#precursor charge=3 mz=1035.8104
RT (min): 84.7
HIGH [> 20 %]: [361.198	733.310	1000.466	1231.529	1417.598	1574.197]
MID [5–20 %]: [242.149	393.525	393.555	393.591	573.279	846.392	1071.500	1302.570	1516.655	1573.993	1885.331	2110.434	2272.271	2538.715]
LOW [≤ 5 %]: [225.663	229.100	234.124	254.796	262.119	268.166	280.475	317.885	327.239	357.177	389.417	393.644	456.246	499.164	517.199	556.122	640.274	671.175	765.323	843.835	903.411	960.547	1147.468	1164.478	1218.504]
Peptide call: NFTTDWNDGIAIGALVDAC(cam)APGLC(cam)PDWR
Probability correct: 99%
Elemental formula: C136H201N37O43S2
Precursor error: -0.9 ppm
Intensity explained: 73%
Backbone bonds with an ion: 14 of 27
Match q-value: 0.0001
Observed mass: 3104.409 Da
Marked peaks: 234.12 (a2) | 242.15 (internal-GIA) | 262.12 (b2) | 268.17 (internal-PGL) | 357.18 (internal-DGIA) | 361.20 (y2) | 573.28 (y4) | 640.27 (internal-PGLC(cam)PD) | 733.31 (y5) | 765.32 (b6) | 846.39 (y6) | 903.41 (y7) | 1000.47 (y8) | 1071.50 (y9) | 1147.47 (b10-NH3) | 1164.48 (b10) | 1218.50 (b11-NH3) | 1231.53 (y10) | 1302.57 (y11) | 1417.60 (y12) | 1516.66 (y13)

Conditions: The biological source of the sample is Schistosoma mansoni. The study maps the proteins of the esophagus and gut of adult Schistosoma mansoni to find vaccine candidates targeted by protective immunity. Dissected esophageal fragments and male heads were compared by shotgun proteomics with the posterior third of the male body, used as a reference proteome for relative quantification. Recorded for this sample: material: esophageal fragment; time: adult, 45 days after mouse infection. Digest: trypsin.